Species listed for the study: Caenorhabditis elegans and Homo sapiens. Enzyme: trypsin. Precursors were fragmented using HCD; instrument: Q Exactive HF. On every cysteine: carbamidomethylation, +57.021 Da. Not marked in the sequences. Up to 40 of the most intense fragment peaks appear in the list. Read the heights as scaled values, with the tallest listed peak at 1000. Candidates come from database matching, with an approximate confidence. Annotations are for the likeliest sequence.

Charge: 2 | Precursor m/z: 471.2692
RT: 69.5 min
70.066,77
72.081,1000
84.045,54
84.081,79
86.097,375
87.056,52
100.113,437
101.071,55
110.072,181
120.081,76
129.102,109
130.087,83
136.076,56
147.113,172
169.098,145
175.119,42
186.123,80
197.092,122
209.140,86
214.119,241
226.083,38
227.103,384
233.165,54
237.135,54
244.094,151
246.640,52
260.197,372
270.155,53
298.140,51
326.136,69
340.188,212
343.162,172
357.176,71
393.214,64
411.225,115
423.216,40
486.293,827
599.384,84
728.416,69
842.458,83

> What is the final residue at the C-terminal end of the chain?
Lysine (K)

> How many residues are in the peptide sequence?
A total of 8 residues.

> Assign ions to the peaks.
147.11: y1 +K
260.20: y2 +I
486.29: y4 +PE
728.42: y6 +EI
842.46: y7 +N
214.12: b2 +VN
343.16: b3 +E
129.10: y1-H2O
130.09: y1-NH3
197.09: b2-NH3
326.14: b3-NH3
186.12: a2
226.08: NE-H2O internal
227.10: PE internal
244.09: NE internal
340.19: EIP internal
357.18: NEI internal
70.07: P immonium
72.08: V immonium
84.05: E-H2O immonium
84.08: K-NH3 immonium
86.10: L/I immonium
87.06: N immonium

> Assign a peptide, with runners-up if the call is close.
VNEIPEIK - near certain

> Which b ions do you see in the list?
b2 and b3.

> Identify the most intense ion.
It is V immonium at m/z 72.081: the immonium ion of valine.

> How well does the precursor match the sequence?
Calculated m/z 471.2687 implies an error of +1.0 ppm.